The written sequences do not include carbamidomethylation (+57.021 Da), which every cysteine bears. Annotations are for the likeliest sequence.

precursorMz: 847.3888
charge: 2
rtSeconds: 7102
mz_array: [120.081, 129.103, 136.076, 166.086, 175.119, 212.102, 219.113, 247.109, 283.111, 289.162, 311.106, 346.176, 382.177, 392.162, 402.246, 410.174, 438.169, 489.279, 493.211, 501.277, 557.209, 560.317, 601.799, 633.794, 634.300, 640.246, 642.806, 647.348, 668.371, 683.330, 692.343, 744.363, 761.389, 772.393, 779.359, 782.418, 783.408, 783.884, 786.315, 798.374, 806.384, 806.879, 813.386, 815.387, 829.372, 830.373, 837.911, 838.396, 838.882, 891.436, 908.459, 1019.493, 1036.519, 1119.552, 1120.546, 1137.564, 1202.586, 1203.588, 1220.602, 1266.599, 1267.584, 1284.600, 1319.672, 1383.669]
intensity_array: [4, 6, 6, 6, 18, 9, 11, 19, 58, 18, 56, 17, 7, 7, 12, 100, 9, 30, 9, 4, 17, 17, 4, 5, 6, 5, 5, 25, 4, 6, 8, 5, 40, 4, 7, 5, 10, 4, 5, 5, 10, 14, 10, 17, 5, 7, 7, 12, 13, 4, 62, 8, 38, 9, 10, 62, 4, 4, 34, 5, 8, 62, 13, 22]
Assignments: 120.081 is F immonium, 136.076 is Y immonium, 175.119 is y1, 247.109 is b2-CH4SO, 283.111 is a2, 289.162 is y2, 311.106 is b2, 346.176 is b3-CH4SO, 382.177 is a3, 392.162 is b3-H2O, 402.246 is y3, 410.174 is b3, 489.279 is y4, 493.211 is b4-CH4SO, 557.209 is b4, 560.317 is y5, 633.794 is y11-H2O++, 634.300 is y11-H2O++ iso1, 640.246 is b5-H2O, 642.806 is y11++, 647.348 is y6, 683.330 is y12-H2O++, 692.343 is y12++, 744.363 is y7-NH3, 761.389 is y7, 786.315 is b6, 815.387 is p-CH4SO++, 838.882 is p-NH3++, 891.436 is y8-NH3, 908.459 is y8, 1019.493 is y9-NH3, 1036.519 is y9, 1119.552 is y10-H2O, 1120.546 is y10-NH3, 1137.564 is y10, 1220.602 is y11-CH4SO, 1266.599 is y11-H2O, 1267.584 is y11-NH3, 1284.600 is y11, 1319.672 is y12-CH4SO, 1383.669 is y12
Best match: M(ox)YVM(ox)TQFNSASLNR (prob. 99%)
Mods: oxidation on M1 and oxidation on M4; Molecular formula: C71H112N20O24S2; Monoisotopic mass: 1692.7600 Da; Precursor mass error: +1.8 ppm; Explained intensity: 84%; Backbone bonds with an ion: 12 of 13; Order not shown by the fragments: M1-Y2

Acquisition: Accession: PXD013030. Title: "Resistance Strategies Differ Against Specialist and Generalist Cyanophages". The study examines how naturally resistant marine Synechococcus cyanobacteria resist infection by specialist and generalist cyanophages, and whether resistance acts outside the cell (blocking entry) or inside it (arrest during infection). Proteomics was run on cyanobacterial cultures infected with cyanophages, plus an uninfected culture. Conditions of this sample: organism: Synechococcus; treatment: cyanophage infection. Proteins were cut into peptides with trypsin. The instrument in this experiment was Q Exactive; ions were fragmented by HCD.